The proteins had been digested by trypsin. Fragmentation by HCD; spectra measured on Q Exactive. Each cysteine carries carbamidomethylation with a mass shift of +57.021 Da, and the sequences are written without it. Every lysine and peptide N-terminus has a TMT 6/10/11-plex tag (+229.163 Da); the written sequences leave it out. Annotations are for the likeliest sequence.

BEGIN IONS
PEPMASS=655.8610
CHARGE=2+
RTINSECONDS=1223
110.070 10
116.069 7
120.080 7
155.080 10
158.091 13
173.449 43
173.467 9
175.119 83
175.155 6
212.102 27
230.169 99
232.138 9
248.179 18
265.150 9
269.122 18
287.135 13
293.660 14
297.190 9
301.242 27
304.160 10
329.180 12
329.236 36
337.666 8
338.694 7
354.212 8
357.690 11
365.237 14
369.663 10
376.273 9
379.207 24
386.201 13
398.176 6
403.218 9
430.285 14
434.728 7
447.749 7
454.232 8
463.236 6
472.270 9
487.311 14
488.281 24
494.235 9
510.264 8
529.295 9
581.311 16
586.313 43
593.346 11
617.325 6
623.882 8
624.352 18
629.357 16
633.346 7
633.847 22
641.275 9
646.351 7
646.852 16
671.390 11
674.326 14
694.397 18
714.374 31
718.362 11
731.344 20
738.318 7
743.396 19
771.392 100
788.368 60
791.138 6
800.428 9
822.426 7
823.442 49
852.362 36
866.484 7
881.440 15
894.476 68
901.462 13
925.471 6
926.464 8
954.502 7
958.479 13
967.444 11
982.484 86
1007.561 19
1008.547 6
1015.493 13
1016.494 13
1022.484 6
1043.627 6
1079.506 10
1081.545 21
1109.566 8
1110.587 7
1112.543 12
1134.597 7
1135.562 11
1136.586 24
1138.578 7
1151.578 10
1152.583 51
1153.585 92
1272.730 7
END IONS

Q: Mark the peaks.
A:
175.119: y1
304.160: y2
488.281: y4
617.325: y5
881.440: y7
982.484: y8
329.236: b1
430.285: b2
593.346: b3
694.397: b4
823.442: b5
894.476: b6
1007.561: b7
158.091: y1-NH3
287.135: y2-NH3
301.242: a1
866.484: a6
646.852: p-H2O^2
230.169: intact tag

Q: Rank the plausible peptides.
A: VTYTEAIER (prob. 0.99)